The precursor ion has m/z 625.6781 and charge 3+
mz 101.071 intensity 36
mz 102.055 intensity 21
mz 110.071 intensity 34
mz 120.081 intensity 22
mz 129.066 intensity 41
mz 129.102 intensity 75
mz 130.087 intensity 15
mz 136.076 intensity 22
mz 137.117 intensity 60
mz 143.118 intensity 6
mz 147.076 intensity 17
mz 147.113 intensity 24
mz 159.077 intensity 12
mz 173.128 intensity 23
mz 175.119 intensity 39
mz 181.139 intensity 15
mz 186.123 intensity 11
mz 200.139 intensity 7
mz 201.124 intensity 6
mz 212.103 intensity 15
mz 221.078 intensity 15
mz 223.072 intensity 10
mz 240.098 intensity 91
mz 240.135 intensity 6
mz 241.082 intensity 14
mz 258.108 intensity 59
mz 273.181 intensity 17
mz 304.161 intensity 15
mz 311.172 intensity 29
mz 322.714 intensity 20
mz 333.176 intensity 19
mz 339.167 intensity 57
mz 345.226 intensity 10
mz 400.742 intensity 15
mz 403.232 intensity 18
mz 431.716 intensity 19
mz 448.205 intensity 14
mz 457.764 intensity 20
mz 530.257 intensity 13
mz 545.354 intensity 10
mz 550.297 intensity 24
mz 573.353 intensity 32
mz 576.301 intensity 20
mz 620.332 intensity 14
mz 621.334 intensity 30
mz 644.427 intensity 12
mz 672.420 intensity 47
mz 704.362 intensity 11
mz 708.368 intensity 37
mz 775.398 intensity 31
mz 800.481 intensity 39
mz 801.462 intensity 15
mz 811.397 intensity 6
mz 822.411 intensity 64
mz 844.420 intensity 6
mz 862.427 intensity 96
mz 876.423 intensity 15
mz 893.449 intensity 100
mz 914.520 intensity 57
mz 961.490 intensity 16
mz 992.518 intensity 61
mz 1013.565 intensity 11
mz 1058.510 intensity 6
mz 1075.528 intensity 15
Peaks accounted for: 862.427 -> y8, 129.102 -> y1-H2O, 914.520 -> b8, 672.420 -> b6, 800.481 -> b7, 101.071 -> Q immonium, 573.353 -> b5, 775.398 -> y7, 147.113 -> y1, 120.081 -> F immonium, 102.055 -> E immonium, 457.764 -> b8++, 576.301 -> y5, 431.716 -> y8++, 333.176 -> y3, 961.490 -> y9, 130.087 -> y1-NH3, 400.742 -> b7++, 1075.528 -> y10, 448.205 -> y4, 644.427 -> a6, 704.362 -> y6, 545.354 -> a5, 143.118 -> a2, 844.420 -> y8-H2O, 1058.510 -> y10-NH3
Call: IGRFVVQNVSAQKDGEK (almost certain, 99%)
Monoisotopic mass: 1874.0010 Da
Cleavages seen: 11 of 16
Source protein: Heat shock protein 105 kDa (HSPH1, Q92598)
Order taken from the database: I1-V5, G15-E16

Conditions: In terms of species, the sample is from Homo sapiens. Sample conditions: material: cell lysate; method: SILAC, Q Exactive; silac pair: MCF-10A vs MCF-7. The digestion used trypsin. Fragmentation by HCD.